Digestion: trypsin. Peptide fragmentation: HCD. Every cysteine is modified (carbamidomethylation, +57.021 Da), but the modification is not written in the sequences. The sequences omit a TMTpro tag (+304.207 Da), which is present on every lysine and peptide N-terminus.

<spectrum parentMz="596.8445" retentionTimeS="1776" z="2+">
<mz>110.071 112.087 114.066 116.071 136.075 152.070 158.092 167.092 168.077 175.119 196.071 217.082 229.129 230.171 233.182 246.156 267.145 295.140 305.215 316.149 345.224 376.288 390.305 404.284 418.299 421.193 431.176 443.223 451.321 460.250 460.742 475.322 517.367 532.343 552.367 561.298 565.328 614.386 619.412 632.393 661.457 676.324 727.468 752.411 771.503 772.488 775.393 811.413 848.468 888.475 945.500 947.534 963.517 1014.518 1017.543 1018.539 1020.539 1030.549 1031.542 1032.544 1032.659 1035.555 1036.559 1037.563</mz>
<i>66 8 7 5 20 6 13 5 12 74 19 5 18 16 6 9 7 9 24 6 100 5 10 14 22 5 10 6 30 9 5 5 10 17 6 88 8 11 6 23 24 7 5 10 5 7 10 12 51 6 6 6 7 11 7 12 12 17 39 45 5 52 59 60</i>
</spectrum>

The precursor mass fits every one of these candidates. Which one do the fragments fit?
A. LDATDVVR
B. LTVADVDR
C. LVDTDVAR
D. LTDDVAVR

C fits best.

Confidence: near certain
Ions assigned:
112.09 → imm. R-NH3
158.09 → y1-NH3
175.12 → y1
229.13 → y2-NH3
246.16 → y2
305.22 → intact tag
316.15 → VDT internal
345.22 → y3
390.31 → a1
418.30 → b1
431.18 → VDTD internal
443.22 → y4-NH3
460.25 → y4
517.37 → b2
561.30 → y5
614.39 → b3-H2O
632.39 → b3
676.32 → y6
775.39 → y7
848.47 → b5
947.53 → b6